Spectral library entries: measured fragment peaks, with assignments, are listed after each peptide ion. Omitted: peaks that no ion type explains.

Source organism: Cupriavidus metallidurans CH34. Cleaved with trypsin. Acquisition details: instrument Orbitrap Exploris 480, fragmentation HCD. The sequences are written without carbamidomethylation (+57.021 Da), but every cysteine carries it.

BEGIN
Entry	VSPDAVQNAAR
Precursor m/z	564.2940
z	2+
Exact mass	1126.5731
m/z (Th) & RelativeIntensity & label \\
157.10 & 5 & int. SP-28 \\
158.09 & 2 & y1-17 \\
159.11 & 31 & a2 \\
167.08 & 3 & int. SP-18 \\
175.12 & 19 & y1 \\
185.09 & 28 & int. SP \\
187.11 & 20 & b2 \\
213.09 & 63 & int. PD \\
246.16 & 7 & y2 \\
284.12 & 57 & int. PDA \\
286.14 & 3 & int. DAV \\
300.12 & 11 & int. SPD \\
317.19 & 4 & y3 \\
371.15 & 8 & int. SPDA \\
383.19 & 13 & int. PDAV \\
414.21 & 3 & y4-17 \\
431.23 & 23 & y4 \\
442.23 & 3 & a5 \\
462.24 & 3 & y9-18(2+) \\
462.73 & 5 & y9-17(2+) \\
470.22 & 2 & b5 \\
471.24 & 54 & y9(2+) \\
514.76 & 4 & y10(2+) \\
542.27 & 10 & y5-17 \\
559.29 & 81 & y5 \\
658.36 & 50 & y6 \\
729.40 & 80 & y7 \\
827.40 & 4 & y8-17 \\
844.43 & 100 & y8 \\
924.45 & 3 & y9-17 \\
941.48 & 57 & y9 \\
1028.51 & 7 & y10 \\
END
Certainty: confident, 99%

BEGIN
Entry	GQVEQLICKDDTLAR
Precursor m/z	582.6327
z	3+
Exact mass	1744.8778
m/z (Th) & RelativeIntensity & label \\
158.09 & 9 & a2 \\
169.06 & 50 & b2-17 \\
175.12 & 59 & y1 \\
186.09 & 100 & b2 \\
246.15 & 8 & y2 \\
285.16 & 8 & b3 \\
357.18 & 29 & int. QVE \\
359.24 & 10 & y3 \\
371.19 & 16 & int. EQL \\
460.29 & 17 & y4 \\
489.74 & 19 & y8(2+) \\
528.79 & 21 & b9(2+) \\
546.28 & 7 & y9(2+) \\
575.32 & 22 & y5 \\
602.82 & 9 & y10(2+) \\
657.85 & 10 & y11-18(2+) \\
658.34 & 24 & y11-17(2+) \\
690.34 & 39 & y6 \\
722.36 & 16 & y12-18(2+) \\
722.87 & 12 & y12-17(2+) \\
731.39 & 17 & y12(2+) \\
780.90 & 11 & y13(2+) \\
818.44 & 39 & y7 \\
978.46 & 79 & y8 \\
1056.57 & 20 & b9 \\
1091.56 & 40 & y9 \\
1204.63 & 16 & y10 \\
END
Certainty: confident, 99%

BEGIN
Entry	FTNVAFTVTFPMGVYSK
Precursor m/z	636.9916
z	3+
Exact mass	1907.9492
m/z (Th) & RelativeIntensity & label \\
221.13 & 42 & a2 \\
234.14 & 24 & y2 \\
249.12 & 22 & b2 \\
285.16 & 11 & int. NVA \\
286.12 & 17 & int. PMG \\
345.15 & 11 & b3-18 \\
363.17 & 16 & b3 \\
385.19 & 25 & int. PMGV \\
391.20 & 35 & y7(2+) \\
397.21 & 25 & y3 \\
434.24 & 12 & a4 \\
462.24 & 19 & b4 \\
515.26 & 12 & y9(2+) \\
533.27 & 23 & b5 \\
553.30 & 30 & y5 \\
684.35 & 23 & y6 \\
763.38 & 13 & b7-18 \\
764.37 & 12 & b7-17 \\
781.39 & 100 & b7 \\
862.44 & 17 & b8-18 \\
928.47 & 15 & y8 \\
1029.51 & 12 & y9 \\
END
Certainty: confident, 99%

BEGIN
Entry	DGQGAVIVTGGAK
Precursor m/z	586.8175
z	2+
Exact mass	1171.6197
m/z (Th) & RelativeIntensity & label \\
129.10 & 19 & y1-18 \\
130.09 & 15 & y1-17 \\
145.06 & 18 & a2 \\
147.11 & 39 & y1 \\
173.06 & 32 & b2 \\
186.09 & 25 & int. GGA \\
228.13 & 29 & int. GAV \\
283.10 & 18 & b3-18 \\
301.11 & 27 & b3 \\
332.19 & 38 & y4 \\
358.14 & 13 & b4 \\
412.15 & 14 & b5-17 \\
433.24 & 74 & y5 \\
491.79 & 19 & y11-18(2+) \\
532.31 & 57 & y6 \\
645.39 & 100 & y7 \\
744.46 & 64 & y8 \\
815.51 & 27 & y9 \\
872.52 & 83 & y10 \\
END
Certainty: confident, 99%

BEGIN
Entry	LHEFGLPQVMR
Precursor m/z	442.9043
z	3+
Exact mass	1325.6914
m/z (Th) & RelativeIntensity & label \\
158.09 & 7 & y1-17 \\
175.12 & 100 & y1 \\
223.15 & 3 & a2 \\
251.15 & 8 & b2 \\
268.17 & 9 & int. GLP \\
289.13 & 2 & y2-17 \\
306.16 & 4 & y2 \\
315.67 & 6 & y5(2+) \\
325.19 & 4 & int. PQV \\
405.23 & 9 & y3 \\
516.25 & 4 & y4-17 \\
533.29 & 9 & y4 \\
584.28 & 6 & b5 \\
630.34 & 11 & y5 \\
697.37 & 4 & b6 \\
END
Certainty: confident, 99%